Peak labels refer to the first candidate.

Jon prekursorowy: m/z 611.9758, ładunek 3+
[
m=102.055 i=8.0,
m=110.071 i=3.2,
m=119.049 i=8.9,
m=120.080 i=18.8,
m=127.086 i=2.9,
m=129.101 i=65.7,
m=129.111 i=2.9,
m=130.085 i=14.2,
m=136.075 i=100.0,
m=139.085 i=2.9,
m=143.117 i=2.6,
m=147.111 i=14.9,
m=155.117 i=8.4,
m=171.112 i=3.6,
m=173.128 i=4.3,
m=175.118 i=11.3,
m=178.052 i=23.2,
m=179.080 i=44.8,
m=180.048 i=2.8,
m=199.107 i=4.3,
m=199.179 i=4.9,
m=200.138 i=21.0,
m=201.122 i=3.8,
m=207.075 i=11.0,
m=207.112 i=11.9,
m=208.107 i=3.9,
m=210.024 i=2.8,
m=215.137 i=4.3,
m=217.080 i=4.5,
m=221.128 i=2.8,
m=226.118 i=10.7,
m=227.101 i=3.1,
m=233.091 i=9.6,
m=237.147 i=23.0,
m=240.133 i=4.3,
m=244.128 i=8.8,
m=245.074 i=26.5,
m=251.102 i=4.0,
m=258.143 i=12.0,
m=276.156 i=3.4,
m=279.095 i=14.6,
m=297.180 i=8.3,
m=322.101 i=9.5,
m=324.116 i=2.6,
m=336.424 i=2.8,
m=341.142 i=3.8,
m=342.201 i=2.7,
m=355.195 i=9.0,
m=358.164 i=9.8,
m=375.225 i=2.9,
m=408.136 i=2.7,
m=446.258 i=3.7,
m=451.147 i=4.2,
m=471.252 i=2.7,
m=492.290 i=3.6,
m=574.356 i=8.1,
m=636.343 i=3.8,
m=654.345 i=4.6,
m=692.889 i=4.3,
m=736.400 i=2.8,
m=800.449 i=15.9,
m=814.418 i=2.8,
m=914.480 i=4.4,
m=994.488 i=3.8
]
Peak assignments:
| m/z | ion |
|---|---|
| 147.111 | y1 +K |
| 276.156 | y2 +E |
| 375.225 | y3 +V |
| 446.258 | y4 +A |
| 574.356 | y5 +K |
| 800.449 | y7 +PE |
| 914.480 | y8 +N |
| 814.418 | y14++ |
| 207.075 | b1 +[Carbamyl]-Y |
| 322.101 | b2 +D |
| 451.147 | b3 +E |
| 129.101 | y1-H2O |
| 130.085 | y1-NH3 |
| 258.143 | y2-H2O |
| 179.080 | a1 |
| 341.142 | int. NPE |
| 342.201 | int. LLD |
| 355.195 | int. PEK |
| 471.252 | int. LDKN |
| 654.345 | int. PEKAVE |
| 102.055 | E immonium |
| 136.075 | Y immonium |
Ranking:
* [Carbamyl]-YDELLDKNPEKAVEK (high)
Calculated monoisotopic mass: 1832.9156 Da; Precursor error: -5.5 ppm; Explained intensity: 53%; Bond coverage: 10 of 14; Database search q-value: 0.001; Source protein: Large ribosomal subunit protein uL13 (rplM, Q53874); Taxon: Streptomyces coelicolor; Residues the ladder does not order: L4-K7, P9-E10

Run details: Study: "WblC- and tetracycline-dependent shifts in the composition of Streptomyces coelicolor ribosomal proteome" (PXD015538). Sample organism: Streptomyces coelicolor A3(2). Peptides were produced with trypsin as the protease. MS2 spectra: HCD, acquired on Q Exactive.